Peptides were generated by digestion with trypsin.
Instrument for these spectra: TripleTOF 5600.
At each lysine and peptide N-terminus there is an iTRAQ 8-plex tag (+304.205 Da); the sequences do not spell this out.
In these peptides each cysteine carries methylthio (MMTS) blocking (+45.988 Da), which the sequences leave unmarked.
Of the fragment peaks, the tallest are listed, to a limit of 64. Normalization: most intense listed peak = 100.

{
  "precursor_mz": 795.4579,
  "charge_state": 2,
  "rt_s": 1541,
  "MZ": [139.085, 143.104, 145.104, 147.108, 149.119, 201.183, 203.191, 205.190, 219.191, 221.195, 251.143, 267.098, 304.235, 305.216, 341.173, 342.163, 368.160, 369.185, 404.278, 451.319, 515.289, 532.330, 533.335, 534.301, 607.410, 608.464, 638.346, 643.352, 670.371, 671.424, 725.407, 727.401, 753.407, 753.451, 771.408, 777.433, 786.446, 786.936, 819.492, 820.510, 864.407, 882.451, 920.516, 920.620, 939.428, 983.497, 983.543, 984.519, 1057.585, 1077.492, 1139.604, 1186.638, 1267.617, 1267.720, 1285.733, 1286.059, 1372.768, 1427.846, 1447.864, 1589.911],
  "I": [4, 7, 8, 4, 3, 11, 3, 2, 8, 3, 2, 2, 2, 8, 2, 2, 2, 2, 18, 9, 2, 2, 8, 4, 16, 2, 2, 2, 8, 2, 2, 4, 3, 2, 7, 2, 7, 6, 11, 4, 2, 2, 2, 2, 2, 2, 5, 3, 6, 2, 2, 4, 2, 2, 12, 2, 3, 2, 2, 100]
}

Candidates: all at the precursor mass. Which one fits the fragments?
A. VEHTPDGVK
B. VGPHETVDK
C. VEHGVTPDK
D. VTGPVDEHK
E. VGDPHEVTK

A, that is, VEHTPDGVK.

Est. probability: 0.98
Marked peaks:
451.32: y1
607.41: y3
819.49: y5
1057.59: y7
1186.64: y8
404.28: b1
670.37: b3
983.50: b6
1139.60: b8
753.41: b4-H2O
786.45: precursor-H2O++
786.94: precursor-NH3++
1589.91: precursor
368.16: EHT internal